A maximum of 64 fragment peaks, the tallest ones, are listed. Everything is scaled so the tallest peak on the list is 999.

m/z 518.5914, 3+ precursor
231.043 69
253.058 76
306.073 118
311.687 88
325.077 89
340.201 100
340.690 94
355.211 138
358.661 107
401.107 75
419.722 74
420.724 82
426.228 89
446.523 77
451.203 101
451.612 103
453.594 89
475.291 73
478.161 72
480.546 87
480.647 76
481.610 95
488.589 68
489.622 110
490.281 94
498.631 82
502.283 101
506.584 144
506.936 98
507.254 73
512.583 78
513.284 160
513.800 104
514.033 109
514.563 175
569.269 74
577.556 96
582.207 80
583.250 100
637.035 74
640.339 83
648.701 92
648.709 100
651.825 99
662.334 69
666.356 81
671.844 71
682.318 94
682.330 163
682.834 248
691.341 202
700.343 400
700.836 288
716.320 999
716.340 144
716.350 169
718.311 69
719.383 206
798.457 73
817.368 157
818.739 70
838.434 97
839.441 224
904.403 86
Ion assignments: 716.320 -> y6 | 358.661 -> y6(2+) | 817.368 -> y7 | 904.403 -> y8 | 651.825 -> y11(2+) | 700.343 -> y12(2+) | 838.434 -> b8 | 419.722 -> b8(2+) | 691.341 -> y12-H2O(2+) | 719.383 -> b7-H2O | 512.583 -> precursor-H2O(3+) | 569.269 -> internal-PERGE
ID: GPPRELSTPERGEE
Estimated confidence: 0.90
Mods: none
Molecular formula: C64H104N20O25
Source protein: Testis-expressed protein 264 homolog (Tex264, E9Q137)
Position in protein: 296-309
Protein's organism: Mus musculus
Stretches of unproven order: G1-P2, R4-L6, P9-E14

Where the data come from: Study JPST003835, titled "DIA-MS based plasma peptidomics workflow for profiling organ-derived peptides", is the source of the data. Species sampled: Mus musculus. Sample conditions: material: liver; extract: endogenous peptide extract. No digest: the peptides were measured without adding a protease. The instrument in this experiment was timsTOF HT.